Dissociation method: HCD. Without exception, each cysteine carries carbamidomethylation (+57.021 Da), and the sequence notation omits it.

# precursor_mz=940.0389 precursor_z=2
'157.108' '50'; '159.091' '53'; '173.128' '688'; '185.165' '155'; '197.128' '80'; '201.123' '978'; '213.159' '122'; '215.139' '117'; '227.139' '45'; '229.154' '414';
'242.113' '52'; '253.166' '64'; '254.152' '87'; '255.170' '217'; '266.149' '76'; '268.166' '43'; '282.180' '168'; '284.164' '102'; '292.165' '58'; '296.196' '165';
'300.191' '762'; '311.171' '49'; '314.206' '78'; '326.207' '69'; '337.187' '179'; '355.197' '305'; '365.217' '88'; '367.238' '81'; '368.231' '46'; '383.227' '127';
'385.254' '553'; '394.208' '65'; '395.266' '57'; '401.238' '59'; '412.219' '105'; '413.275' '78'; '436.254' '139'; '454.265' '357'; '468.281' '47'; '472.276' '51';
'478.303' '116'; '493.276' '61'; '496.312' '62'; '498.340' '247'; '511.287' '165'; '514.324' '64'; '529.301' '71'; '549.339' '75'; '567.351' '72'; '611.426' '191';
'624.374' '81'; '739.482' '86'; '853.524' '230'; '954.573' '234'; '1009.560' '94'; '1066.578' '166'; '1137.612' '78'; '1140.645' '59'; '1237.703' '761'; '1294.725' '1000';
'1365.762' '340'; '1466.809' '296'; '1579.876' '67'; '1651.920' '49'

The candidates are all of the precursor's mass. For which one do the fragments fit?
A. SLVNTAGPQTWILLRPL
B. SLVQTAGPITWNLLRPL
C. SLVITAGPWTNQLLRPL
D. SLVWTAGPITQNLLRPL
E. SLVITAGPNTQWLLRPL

Selected: C, SLVITAGPWTNQLLRPL. Matched b and y ions per candidate: 7 for A, 8 for B, 16 for C, 9 for D and 14 for E.

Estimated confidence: firm
Peak annotations: imm(W) = 159.09, a(2) = 173.13, LV-CO internal = 185.17, IT-H2O internal = 197.13, b(2) = 201.12, LV internal = 213.16, IT internal = 215.14, y(2) = 229.15, b(3)-H2O = 282.18, VIT-H2O internal = 296.20, b(3) = 300.19, VIT internal = 314.21, y(3)-NH3 = 368.23, y(3) = 385.25, b(4)-H2O = 395.27, b(4) = 413.28, b(5)-H2O = 496.31, y(4) = 498.34, b(5) = 514.32, b(6)-H2O = 567.35, y(5) = 611.43, b(7)-H2O = 624.37, y(6) = 739.48, y(7) = 853.52, y(8) = 954.57, y(9) = 1140.65, y(10) = 1237.70, y(11) = 1294.73, y(12) = 1365.76, y(13) = 1466.81